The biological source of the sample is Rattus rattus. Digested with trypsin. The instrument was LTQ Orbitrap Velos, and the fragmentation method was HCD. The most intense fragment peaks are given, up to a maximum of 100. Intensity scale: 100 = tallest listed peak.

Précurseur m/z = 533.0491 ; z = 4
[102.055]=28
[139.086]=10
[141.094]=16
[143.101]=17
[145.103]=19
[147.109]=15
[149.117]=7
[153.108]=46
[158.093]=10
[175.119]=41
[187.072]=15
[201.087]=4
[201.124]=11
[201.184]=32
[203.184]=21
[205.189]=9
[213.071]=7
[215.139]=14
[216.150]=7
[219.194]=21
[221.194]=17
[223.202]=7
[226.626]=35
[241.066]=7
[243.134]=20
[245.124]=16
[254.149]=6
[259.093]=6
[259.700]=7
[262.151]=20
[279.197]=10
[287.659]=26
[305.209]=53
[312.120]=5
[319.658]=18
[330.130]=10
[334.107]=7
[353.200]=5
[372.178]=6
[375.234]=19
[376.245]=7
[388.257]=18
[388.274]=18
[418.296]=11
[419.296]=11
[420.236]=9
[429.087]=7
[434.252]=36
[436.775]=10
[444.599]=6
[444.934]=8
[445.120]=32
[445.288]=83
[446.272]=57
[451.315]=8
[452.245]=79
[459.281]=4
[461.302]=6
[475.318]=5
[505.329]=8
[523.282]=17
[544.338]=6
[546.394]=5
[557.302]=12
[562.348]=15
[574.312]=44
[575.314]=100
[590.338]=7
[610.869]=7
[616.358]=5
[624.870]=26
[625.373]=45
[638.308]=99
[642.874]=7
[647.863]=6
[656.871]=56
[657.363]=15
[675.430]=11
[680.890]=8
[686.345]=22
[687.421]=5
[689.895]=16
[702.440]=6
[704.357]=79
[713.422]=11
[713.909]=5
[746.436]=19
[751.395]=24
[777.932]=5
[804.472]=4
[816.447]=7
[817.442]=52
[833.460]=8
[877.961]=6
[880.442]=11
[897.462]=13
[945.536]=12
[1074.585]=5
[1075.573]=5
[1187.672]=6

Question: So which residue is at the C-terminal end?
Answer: R (arginine).

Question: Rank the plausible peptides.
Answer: {"(+304.21)-M(+15.99)ADLEK(+304.21)LEEALSR": "99%"}

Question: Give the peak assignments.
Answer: 575.314 is y(5), 638.308 is b(3), 704.357 is y(6), 452.245 is b(1), 446.272 is y(4), 656.871 is b(6)++, 305.209 is cleaved tag, 817.442 is y(7), 625.373 is y(8)++, 574.312 is b(3)-CH4SO, 175.119 is y(1), 102.055 is imm(E), 751.395 is b(4), 686.345 is y(6)-H2O, 262.151 is y(2), 243.134 is LE internal, 375.234 is y(3), 746.436 is y(10)++, 523.282 is b(2), 245.124 is y(2)-NH3, 689.895 is y(9)++, 187.072 is AD internal, 657.363 is b(6)++ isotope, 562.348 is EK(+304.21) internal, 215.139 is LE-CO internal, 557.302 is y(5)-H2O, 675.430 is LEK(+304.21) internal, 201.124 is LS internal, 880.442 is b(5), 713.422 is b(7)++, 330.130 is EEA internal, 158.093 is y(1)-NH3, 420.236 is y(12)++++, 833.460 is b(9)-H2O++, 680.890 is y(9)-H2O++, 816.447 is b(5)-CH4SO, 647.863 is b(6)-H2O++, 372.178 is LEE internal, 259.093 is EE internal, 544.338 is EK(+304.21)-H2O internal, 312.120 is EEA-H2O internal, 546.394 is K(+304.21)L internal, 777.932 is b(8)++, 201.087 is EA internal, 459.281 is b(2)-CH4SO, 804.472 is EK(+304.21)LE internal